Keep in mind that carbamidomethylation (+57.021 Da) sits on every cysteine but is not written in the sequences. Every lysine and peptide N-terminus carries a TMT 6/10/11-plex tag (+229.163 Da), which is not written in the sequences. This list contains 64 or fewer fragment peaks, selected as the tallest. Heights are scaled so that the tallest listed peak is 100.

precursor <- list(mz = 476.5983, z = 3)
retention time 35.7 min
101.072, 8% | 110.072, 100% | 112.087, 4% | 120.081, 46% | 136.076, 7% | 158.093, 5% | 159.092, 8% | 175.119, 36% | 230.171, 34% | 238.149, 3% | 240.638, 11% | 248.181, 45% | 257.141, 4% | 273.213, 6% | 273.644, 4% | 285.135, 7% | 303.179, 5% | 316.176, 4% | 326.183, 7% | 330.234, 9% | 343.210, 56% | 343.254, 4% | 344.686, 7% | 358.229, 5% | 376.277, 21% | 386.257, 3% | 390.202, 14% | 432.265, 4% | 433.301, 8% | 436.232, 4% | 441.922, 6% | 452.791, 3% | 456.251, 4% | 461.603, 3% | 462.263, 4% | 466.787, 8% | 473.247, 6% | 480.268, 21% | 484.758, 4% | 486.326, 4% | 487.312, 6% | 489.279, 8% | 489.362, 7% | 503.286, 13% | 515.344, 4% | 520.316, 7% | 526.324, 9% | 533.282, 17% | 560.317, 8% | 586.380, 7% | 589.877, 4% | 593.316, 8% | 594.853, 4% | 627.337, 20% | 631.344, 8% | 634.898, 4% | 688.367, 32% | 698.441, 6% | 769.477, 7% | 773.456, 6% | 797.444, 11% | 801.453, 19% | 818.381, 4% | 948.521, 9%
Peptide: CLQGLFHPAR [0.99]
Modifications: only the fixed ones; Chemical formula: C61[13C]4H103N18[15N]O15S; Share of listed intensity explained: 61%; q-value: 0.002; Protein match: Splicing factor 3B subunit 1 (Sf3b1, G3V7T6); Position in protein: 1250-1259
Fragment matches: 110.072 [immonium H], 343.210 [y3], 120.081 [immonium F], 175.119 [y1], 230.171 [tag ion], 688.367 [b4], 480.268 [y4], 627.337 [y5], 801.453 [b5], 390.202 [b1], 503.286 [b2], 240.638 [y4++], 797.444 [y7], 948.521 [b6], 631.344 [b3], 101.072 [immonium Q], 326.183 [y3-NH3], 285.135 [int(FH)], 773.456 [a5], 158.093 [y1-NH3], 257.141 [int(FH-CO)], 112.087 [immonium R-NH3]

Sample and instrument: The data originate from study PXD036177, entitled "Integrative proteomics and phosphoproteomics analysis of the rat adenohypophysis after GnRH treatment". The sample under study is from Rattus norvegicus. Conditions of this sample: material: adenohypophysis; multiplexed conditions: negative control and GnRH (gonadorelin) treated. Proteins were subjected to digestion with trypsin. Instrument: Q Exactive HF, HCD.